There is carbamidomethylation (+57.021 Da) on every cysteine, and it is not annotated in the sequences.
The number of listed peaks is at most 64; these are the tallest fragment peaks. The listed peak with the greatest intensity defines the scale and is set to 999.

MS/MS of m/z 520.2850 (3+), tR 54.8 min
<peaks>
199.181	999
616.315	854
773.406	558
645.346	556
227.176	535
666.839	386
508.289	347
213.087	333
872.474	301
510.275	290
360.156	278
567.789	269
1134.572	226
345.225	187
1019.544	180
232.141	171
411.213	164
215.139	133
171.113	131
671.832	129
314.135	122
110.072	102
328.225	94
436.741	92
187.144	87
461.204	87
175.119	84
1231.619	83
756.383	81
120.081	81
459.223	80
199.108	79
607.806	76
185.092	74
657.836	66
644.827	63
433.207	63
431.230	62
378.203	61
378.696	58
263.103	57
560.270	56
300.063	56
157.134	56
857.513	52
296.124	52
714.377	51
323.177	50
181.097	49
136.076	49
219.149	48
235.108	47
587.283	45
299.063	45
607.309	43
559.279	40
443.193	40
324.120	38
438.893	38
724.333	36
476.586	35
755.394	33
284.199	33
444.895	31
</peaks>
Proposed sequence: ILTPDFVQHYLGR [secure]
Modified residues: none
Matched intensity: 90%
Backbone bonds with an ion: 11 of 12
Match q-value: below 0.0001
Protein: Phosphoribosylglycinamide formyltransferase (purN, A0A6L9JIR8)
Location: 92-104
Precursor neutral mass: 1557.833 Da
Order not shown by the fragments: none
Interpreted peaks: 110.072 (immonium H), 120.081 (immonium F), 136.076 (immonium Y), 171.113 (int. LG), 175.119 (y1+), 181.097 (int. TP-H2O), 185.092 (int. PD-CO), 187.144 (int. LT-CO), 199.108 (int. TP), 199.181 (a2+), 213.087 (int. PD), 215.139 (int. LT), 227.176 (b2+), 232.141 (y2+), 235.108 (int. DF-CO), 263.103 (int. DF), 296.124 (int. TPD-H2O), 314.135 (int. TPD), 323.177 (y5++), 328.225 (b3+), 345.225 (y3+), 360.156 (int. PDF), 378.696 (y6-NH3++), 411.213 (y10+++), 436.741 (y7++), 444.895 (y11+++), 459.223 (int. PDFV), 461.204 (int. TPDF), 508.289 (y4+), 510.275 (y8++), 559.279 (y9-NH3++), 567.789 (y9++), 587.283 (int. PDFVQ), 607.309 (y10-H2O++), 616.315 (y10++), 645.346 (y5+), 657.836 (y11-H2O++), 666.839 (y11++), 714.377 (y12-H2O++), 724.333 (int. PDFVQH), 756.383 (y6-NH3+), 773.406 (y6+), 872.474 (y7+), 1019.544 (y8+), 1134.572 (y9+), 1231.619 (y10+)

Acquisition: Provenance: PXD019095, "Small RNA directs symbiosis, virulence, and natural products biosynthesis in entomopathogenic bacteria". The sample was prepared from Photorhabdus laumondii. Digestion: trypsin. Mass spectrometer used: Q Exactive.